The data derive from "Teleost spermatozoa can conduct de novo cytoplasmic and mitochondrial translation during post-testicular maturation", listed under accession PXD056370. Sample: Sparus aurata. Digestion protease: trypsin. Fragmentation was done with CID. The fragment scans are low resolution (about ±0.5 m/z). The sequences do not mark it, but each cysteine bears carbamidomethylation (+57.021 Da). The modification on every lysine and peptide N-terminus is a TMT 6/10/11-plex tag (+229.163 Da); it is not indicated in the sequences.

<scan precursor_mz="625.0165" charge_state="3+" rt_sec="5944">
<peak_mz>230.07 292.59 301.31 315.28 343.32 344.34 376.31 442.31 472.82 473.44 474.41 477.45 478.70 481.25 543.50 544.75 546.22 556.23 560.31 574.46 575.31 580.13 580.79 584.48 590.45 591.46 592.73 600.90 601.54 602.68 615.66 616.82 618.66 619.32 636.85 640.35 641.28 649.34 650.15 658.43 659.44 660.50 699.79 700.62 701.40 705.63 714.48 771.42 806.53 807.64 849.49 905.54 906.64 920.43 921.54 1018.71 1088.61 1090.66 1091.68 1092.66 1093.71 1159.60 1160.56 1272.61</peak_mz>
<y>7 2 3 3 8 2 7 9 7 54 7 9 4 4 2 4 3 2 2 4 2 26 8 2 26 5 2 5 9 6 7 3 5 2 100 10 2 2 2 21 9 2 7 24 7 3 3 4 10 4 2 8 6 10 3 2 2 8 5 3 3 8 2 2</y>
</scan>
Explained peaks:
376.31 y1 +K
473.44 y2 +P
601.54 y3 +Q
301.31 y3++
714.48 y4 +I
477.45 y7++ +PAA
849.49 b5
920.43 b6 +A
1088.61 b8 +PA
544.75 b8++
1159.60 b9 +A
580.13 b9++
1272.61 b10 +I
636.85 b10++
474.41 y2 isotope
921.54 b6 isotope
1160.56 b9 isotope
Proposed peptide: FVDEEAPAAIQPK (confidence 99%)
PTMs: only the fixed ones
Formula: C80[13C]8H139N17[15N]2O25
Monoisotopic mass: 1872.0399 Da
Precursor error: -6.5 ppm
Bonds covered: 7 of 12
Taxon: Sparus aurata
Neutral mass: 1872.028 Da